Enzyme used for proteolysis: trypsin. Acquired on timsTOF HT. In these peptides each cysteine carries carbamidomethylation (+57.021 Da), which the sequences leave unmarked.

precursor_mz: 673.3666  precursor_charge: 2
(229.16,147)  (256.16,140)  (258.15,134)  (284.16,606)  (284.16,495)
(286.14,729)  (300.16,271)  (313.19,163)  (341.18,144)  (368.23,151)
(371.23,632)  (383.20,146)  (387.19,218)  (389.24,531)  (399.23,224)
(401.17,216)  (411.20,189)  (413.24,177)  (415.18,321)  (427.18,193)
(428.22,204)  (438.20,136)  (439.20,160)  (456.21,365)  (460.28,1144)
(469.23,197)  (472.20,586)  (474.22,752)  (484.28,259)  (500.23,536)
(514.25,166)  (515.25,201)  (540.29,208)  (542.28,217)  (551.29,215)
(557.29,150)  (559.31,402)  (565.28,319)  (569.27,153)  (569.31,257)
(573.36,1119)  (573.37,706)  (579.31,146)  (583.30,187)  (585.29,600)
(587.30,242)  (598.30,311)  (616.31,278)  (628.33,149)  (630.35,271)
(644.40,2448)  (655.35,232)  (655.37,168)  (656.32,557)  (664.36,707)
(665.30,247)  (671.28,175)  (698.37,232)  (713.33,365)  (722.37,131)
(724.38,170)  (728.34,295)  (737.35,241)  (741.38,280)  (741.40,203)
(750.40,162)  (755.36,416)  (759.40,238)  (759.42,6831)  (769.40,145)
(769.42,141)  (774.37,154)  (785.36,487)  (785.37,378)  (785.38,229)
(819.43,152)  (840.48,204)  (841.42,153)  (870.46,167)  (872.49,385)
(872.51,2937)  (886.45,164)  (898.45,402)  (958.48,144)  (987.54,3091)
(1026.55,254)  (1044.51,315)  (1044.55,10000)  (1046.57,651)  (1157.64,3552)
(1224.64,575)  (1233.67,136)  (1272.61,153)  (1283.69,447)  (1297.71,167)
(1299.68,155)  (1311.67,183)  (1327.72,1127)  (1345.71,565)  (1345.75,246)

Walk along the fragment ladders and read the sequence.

Neutral precursor mass: 1344.719 Da, from m/z 673.3666 at charge 2+.

y series (read from the C-terminus; start 19.018, water plus a proton):
y ion 389.24: +370.22 = a gap (residues unknown)
y ion 460.28: +71.04 = A
y ion 573.36: +113.08 = L/I
y ion 644.40: +71.04 = A
y ion 759.42: +115.02 = D
y ion 872.51: +113.09 = L/I
y ion 987.54: +115.03 = D
y ion 1044.55: +57.01 = G
y ion 1157.64: +113.09 = L/I
MH+ - last y ion: 188.09 = a gap that fits S + T (order open)

b ladder as read from the N-terminus, with a proton (1.007) as the base:
b ion 474.22: +473.21 = a gap (residues unknown)
b ion 587.30: +113.08 = L/I
b ion 886.45: +299.15 = a gap that fits L/I + W (order open)

Together the steps give {188.09}LGDLDALA{370.22}, with each open stretch written as its mass. L stands for leucine or isoleucine, which have the same mass.

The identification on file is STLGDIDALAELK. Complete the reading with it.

ST accounts for the 188.09 gap (calc. 188.080).
ELK accounts for the 370.22 gap (calc. 370.222).
The whole peptide comes to 1344.714 Da, against 1344.719 measured.

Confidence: almost certain
Interpreted peaks: 256.16 int. ALA, 284.16 b(3)-H2O+, 286.14 int. LGD, 300.16 int. IDA, 341.18 b(4)-H2O+, 371.23 y(3)-H2O+, 387.19 int. TLGD, 389.24 y(3)+, 413.24 int. IDAL, 415.18 int. DIDA, 456.21 b(5)-H2O+, 460.28 y(4)+, 474.22 b(5)+, 559.31 a(6)+, 573.36 y(5)+, 587.30 b(6)+, 644.40 y(6)+, 664.36 prec-H2O++, 741.40 y(7)-H2O+, 755.36 b(8)-H2O+, 759.42 y(7)+, 872.51 y(8)+, 886.45 b(9)+, 987.54 y(9)+, 1026.55 y(10)-H2O+, 1044.55 y(10)+, 1157.64 y(11)+, 1345.71 prec+